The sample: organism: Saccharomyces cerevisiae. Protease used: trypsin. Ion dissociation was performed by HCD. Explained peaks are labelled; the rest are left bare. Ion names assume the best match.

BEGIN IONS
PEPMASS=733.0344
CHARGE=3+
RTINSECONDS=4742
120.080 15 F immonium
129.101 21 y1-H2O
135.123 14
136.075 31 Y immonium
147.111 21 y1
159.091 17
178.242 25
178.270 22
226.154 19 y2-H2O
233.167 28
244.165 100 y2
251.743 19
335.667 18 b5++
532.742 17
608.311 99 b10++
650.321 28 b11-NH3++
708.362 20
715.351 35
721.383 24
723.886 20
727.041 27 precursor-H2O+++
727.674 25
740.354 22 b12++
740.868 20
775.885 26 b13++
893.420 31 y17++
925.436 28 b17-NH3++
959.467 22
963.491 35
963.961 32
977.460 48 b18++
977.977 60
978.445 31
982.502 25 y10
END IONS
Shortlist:
* (ac)-GRREEIFGLDTYAAGSTSPK (confidence 25%)